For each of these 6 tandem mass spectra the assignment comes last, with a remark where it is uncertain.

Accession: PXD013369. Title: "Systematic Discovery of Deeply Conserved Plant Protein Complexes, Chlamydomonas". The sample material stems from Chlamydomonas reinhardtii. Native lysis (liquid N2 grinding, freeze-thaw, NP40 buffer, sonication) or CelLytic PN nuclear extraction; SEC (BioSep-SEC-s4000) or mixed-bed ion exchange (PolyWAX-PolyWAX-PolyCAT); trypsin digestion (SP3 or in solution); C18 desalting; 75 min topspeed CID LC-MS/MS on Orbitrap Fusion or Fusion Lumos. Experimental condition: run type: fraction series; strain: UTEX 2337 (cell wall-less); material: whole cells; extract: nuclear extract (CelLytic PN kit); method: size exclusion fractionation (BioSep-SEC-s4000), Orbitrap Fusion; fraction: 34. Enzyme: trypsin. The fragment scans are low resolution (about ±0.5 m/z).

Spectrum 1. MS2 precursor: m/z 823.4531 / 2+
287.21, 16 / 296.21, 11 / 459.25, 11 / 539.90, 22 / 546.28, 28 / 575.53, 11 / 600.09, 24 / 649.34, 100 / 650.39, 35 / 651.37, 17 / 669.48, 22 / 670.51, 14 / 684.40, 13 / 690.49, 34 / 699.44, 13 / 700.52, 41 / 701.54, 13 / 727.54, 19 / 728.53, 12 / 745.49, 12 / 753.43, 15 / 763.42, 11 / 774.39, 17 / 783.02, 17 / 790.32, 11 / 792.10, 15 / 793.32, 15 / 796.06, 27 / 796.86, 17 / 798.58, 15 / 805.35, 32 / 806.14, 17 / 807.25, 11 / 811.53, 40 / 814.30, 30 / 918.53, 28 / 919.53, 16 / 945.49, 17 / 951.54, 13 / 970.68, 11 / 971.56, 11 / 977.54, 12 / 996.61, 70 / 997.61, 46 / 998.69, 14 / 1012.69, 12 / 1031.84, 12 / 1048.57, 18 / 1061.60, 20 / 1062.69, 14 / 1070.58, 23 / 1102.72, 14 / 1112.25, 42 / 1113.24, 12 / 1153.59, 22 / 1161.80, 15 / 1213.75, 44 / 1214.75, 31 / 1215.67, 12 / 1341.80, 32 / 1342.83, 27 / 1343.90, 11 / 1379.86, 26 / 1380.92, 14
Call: FRKPVVPGDVLMMR as its M+1 isotope
Reliability: low
Runners-up: -
Labelled peaks: 287.21: b2-NH3, 649.34: y5, 650.39: y5 isotope, 699.44: a6, 727.54: b6, 814.30: precursor-H2O++, 918.53: y8, 919.53: y8 isotope, 996.61: b9, 997.61: b9 isotope, 1213.75: y11, 1214.75: y11 isotope, 1341.80: y12, 1342.83: y12 isotope

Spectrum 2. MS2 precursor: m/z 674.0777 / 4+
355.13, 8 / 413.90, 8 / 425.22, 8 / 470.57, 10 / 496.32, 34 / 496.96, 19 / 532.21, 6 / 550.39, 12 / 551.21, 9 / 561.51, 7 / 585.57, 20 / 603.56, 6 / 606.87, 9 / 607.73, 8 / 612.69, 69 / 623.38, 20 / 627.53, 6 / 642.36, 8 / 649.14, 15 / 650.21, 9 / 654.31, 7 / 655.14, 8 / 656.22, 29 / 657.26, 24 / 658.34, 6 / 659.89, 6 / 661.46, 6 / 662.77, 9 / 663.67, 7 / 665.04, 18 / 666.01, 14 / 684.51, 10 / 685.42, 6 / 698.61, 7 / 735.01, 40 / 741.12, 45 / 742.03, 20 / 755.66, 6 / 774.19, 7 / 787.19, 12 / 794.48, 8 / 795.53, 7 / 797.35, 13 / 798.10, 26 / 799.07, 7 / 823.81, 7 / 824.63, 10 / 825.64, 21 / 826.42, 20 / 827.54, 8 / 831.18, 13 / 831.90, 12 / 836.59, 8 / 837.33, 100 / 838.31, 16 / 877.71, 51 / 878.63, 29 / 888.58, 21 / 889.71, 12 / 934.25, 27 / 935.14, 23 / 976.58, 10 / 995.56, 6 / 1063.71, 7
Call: AIEKGQAQLC[Carbamidomethyl]ILAEDC[Carbamidomethyl]NQPDYKK as its M+1 isotope
Reliability: high
Runners-up: -
Intensity explained: 21%
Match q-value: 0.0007
Protein match: 40S ribosomal protein S12 (CHLRE_04g214503v5, A8J9T0)
Labelled peaks: 413.90: b8++, 425.22: b4-NH3, 470.57: b9++, 550.39: b10++, 585.57: y14+++, 606.87: b11++, 627.53: b6, 684.51: y11++, 741.12: y12++, 797.35: y13++, 877.71: y14++, 934.25: y15++

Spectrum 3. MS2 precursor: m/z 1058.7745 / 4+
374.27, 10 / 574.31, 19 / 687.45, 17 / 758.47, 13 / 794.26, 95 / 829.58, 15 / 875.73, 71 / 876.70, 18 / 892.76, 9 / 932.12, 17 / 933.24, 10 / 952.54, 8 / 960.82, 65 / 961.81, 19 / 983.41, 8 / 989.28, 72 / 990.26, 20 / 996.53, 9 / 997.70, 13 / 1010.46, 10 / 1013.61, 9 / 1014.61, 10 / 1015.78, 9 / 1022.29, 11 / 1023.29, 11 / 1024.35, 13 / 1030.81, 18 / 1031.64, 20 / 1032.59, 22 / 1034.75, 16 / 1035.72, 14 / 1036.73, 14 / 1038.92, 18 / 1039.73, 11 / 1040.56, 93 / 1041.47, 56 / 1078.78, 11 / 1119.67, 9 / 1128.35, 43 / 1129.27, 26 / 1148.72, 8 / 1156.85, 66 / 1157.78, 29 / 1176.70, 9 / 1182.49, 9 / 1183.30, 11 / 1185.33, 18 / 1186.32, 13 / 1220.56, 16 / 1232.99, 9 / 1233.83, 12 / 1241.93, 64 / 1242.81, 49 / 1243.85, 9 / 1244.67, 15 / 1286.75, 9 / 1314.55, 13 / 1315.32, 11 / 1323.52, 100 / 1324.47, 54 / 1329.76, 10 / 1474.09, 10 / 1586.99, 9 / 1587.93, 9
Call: AANKFAPFDQDFFLILDMAVGGLYPGFNINDAAIAEGAAR as its M+1 isotope
Reliability: low
Runners-up: AANKFAPFDQDFFLILDMAVGGLYPGFN[Deamidated]INDAAIAEGAAR [very low]; AANKFAPFDQDFFLILDMAVGGLYPGFNIN[Deamidated]DAAIAEGAAR [very low]; AAN[Deamidated]KFAPFDQDFFLILDMAVGGLYPGFNINDAAIAEGAAR [very low]
Deamidation and a 13C precursor both add about 1 Da.
Protein match: GH16 domain-containing protein (CHLRE_02g115950v5, A0A2K3E3A1)
Labelled peaks for the first candidate: 374.27: y4, 574.31: y6, 687.45: y7, 758.47: y8, 794.26: y16++, 829.58: y9, 875.73: y17++, 932.12: y18++, 960.82: y19++, 989.28: y20++, 1038.92: y21++, 1078.78: b19++, 1128.35: b20++, 1156.85: b21++, 1185.33: b22++, 1241.93: b23++, 1323.52: b24++, 1474.09: b27++, 1586.99: y16 or b29++

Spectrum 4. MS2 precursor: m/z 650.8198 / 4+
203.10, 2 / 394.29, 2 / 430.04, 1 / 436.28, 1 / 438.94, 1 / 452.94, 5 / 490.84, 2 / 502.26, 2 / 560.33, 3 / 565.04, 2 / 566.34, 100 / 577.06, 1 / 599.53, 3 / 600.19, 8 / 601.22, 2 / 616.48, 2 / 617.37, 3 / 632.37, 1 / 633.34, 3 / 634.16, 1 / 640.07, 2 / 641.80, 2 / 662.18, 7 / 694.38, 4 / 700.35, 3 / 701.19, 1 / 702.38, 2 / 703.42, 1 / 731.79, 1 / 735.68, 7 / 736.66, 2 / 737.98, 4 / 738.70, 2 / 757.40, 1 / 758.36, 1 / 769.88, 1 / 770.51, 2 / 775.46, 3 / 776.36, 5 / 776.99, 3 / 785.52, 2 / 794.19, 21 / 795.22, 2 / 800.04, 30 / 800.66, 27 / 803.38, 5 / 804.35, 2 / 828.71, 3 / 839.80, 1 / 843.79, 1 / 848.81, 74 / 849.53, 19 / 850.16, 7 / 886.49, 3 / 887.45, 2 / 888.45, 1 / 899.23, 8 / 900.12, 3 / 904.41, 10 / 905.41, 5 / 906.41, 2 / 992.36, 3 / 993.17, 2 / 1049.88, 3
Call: AMADLDWTPEFGLVDGLKDSYKK as its M+1 isotope
Reliability: very high
Runners-up: -
Intensity explained: 64%
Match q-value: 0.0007
Protein match: 38 kDa ribosome-associated protein (Rap38, Q6Y682)
Labelled peaks: 566.34: y15+++, 617.37: b6, 633.34: y11++, 735.68: y13++, 794.19: y21-NH3+++ or y21-H2O+++, 800.04: y14++ or y21+++, 803.38: b7, 804.35: b7 isotope, 848.81: y15++, 886.49: b8-H2O, 887.45: b8-H2O isotope, 899.23: y16++, 904.41: b8, 905.41: b8 isotope, 992.36: y17++

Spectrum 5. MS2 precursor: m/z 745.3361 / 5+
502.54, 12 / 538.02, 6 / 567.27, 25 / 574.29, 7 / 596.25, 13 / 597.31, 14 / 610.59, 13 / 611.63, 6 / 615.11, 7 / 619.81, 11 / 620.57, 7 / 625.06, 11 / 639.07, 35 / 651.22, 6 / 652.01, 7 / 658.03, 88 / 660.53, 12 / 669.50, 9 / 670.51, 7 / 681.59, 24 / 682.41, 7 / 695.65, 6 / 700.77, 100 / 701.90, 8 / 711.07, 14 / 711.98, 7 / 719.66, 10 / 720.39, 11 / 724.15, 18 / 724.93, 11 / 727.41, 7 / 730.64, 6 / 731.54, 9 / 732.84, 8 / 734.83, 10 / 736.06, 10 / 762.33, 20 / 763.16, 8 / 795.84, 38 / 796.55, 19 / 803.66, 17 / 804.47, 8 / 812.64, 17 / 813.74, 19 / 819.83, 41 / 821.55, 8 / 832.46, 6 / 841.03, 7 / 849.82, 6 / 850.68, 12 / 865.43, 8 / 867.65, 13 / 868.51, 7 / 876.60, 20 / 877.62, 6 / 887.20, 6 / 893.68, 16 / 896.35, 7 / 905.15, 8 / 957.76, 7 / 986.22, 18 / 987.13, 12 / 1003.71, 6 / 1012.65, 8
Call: TGGSGHNGYTNGYATGGAGAGGASGPAFHDAPPSEAHLPR as its M+1 isotope
Reliability: low
Runners-up: TGGSGHN[Deamidated]GYTNGYATGGAGAGGASGPAFHDAPPSEAHLPR [very low]; TGGSGHNGYTN[Deamidated]GYATGGAGAGGASGPAFHDAPPSEAHLPR [very low]
Protein match: Peptidase S59 domain-containing protein (CHLRE_02g086887v5, A0A2K3E0Z7)
Labelled peaks for the first candidate: 651.22: b8-NH3, 658.03: y20+++, 669.50: b14++, 681.59: y21+++, 700.77: y22+++, 762.33: y25+++, 795.84: y26+++, 819.83: y27+++, 876.60: b20++, 893.68: y17++, 986.22: y20++

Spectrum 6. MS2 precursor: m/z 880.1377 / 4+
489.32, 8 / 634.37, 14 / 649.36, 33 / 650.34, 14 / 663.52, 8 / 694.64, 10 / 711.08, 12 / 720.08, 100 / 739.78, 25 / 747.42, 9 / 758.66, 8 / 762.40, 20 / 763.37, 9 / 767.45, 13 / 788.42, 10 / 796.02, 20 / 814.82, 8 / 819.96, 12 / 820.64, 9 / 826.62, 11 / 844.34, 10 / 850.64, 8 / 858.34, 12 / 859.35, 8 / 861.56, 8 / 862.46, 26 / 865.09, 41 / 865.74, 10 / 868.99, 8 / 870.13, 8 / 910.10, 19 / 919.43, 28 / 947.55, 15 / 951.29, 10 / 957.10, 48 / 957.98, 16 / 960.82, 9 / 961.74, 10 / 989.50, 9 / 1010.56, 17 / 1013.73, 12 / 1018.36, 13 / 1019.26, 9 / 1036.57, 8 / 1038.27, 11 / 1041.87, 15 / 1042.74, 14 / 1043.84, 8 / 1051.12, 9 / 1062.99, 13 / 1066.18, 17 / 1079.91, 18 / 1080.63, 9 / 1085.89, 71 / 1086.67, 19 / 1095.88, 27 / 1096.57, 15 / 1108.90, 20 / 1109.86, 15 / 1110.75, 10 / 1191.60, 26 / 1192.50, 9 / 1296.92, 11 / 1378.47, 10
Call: YVMAGEYHSGAASHTHIYGWGSNDYLC[Carbamidomethyl]TGVGR as its M+1 isotope
Reliability: high
Runners-up: YVMAGEYHSGAASHTHIYGWGSN[Deamidated]DYLC[Carbamidomethyl]TGVGR [very low]
Deamidation and a 13C precursor both add about 1 Da.
Intensity explained: 27%
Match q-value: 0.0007
Protein match: Sulfotransferase domain-containing protein (CHLRE_16g660390v5, A0A2K3CTH1)
Labelled peaks for the first candidate: 489.32: y5, 649.36: y6, 650.34: y6 isotope, 762.40: y7, 763.37: y7 isotope, 850.64: b16++, 865.09: b24+++, 957.10: b26+++, 1018.36: y28+++, 1085.89: y30+++, 1296.92: b24++, 1378.47: b25++